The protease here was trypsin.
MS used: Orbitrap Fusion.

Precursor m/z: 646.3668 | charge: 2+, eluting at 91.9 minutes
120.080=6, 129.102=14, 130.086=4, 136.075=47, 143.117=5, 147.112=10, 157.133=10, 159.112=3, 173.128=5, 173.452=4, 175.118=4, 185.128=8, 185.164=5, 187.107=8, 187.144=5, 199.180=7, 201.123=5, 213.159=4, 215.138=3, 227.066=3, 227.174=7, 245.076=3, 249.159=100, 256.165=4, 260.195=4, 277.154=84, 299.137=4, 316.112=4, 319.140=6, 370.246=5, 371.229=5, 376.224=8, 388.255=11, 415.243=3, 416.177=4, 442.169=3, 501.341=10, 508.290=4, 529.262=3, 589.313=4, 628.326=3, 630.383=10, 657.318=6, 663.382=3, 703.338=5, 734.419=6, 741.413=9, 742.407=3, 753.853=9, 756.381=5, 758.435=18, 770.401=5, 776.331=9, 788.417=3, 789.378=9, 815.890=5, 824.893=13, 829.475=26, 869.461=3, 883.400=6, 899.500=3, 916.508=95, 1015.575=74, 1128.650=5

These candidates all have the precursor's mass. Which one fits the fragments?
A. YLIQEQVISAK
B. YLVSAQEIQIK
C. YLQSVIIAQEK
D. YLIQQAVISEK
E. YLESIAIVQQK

Which one? B, YLVSAQEIQIK. Ion matches (b and y): 5 for A, 14 for B, 5 for C, 5 for D and 5 for E.

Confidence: 99%
Labelled peaks: 129.102 (y1-H2O), 130.086 (y1-NH3), 136.075 (imm Y), 147.112 (y1), 159.112 (VS-CO internal), 185.164 (LV-CO internal), 187.107 (VS internal), 213.159 (LV internal), 249.159 (a2), 260.195 (y2), 277.154 (b2), 370.246 (y3-H2O), 371.229 (y3-NH3), 376.224 (b3), 388.255 (y3), 415.243 (y7++), 416.177 (SAQE internal), 501.341 (y4), 508.290 (y9++), 630.383 (y5), 741.413 (y6-NH3), 758.435 (y6), 829.475 (y7), 916.508 (y8), 1015.575 (y9), 1128.650 (y10)